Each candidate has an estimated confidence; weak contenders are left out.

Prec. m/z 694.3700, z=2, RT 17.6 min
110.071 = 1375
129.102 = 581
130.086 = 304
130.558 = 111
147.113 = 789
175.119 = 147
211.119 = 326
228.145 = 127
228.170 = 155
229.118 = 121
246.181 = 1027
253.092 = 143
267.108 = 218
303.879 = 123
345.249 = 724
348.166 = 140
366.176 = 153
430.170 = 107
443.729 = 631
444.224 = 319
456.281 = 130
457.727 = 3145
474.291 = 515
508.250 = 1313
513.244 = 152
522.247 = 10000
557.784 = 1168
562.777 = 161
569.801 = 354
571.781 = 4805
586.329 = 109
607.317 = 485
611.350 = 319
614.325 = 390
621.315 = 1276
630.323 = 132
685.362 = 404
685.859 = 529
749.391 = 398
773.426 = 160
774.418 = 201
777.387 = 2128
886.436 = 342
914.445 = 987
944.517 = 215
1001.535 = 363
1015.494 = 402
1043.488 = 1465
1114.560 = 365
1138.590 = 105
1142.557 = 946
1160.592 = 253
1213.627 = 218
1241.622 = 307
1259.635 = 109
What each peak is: y1 +K (147.113); y2 +V (246.181); y3 +V (345.249); y4 +E (474.291); y5 +H (611.350); y6 +Y (774.418); y8 +GL (944.517); y10 +SE (1160.592); b2 +AR (228.145); b4 +SE (444.224); b6 +GL (614.325); b7 +Y (777.387); b8 +H (914.445); b8^2 (457.727); b9 +E (1043.488); b9^2 (522.247); b10 +V (1142.557); b10^2 (571.781); b11 +V (1241.622); b11^2 (621.315); y1-18 (129.102); y1-17 (130.086); y2-18 (228.170); y4-18 (456.281); b2-17 (211.119); b9-18^2 (513.244); b10-18^2 (562.777); a6 (586.329); a7 (749.391); a9 (1015.494); a10 (1114.560); a11 (1213.627); prec-18^2 (685.362); prec-17^2 (685.859); int(EV) (229.118); int(HE) (267.108); int(HEV-18) (348.166); int(HEV) (366.176); int(YHE) (430.170); immonium H (110.071)
Possible peptides:
#1 ARSEGLYHEVVK - 0.99
Mods: none
Molecular formula: C61H98N18O19
Monoisotopic mass: 1386.7256 Da
Mass error: -0.1 ppm
Share of listed intensity explained: 86%
Bond coverage: 8 of 11
Source protein: Histone-lysine N-methyltransferase SMYD1 (SMYD1, Q8NB12)
Precursor neutral mass: 1386.725 Da
Order not shown by the fragments: A1-R2, S3-E4, G5-L6

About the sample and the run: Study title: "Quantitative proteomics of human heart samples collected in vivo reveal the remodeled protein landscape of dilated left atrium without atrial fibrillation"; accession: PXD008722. Species sampled: Homo sapiens. Sample details: material: right atrium biopsy; clinical group: mitral valve regurgitation; fraction: 2. Proteins were subjected to digestion with trypsin. The fragmentation method was HCD, and the measurements were made on Q Exactive.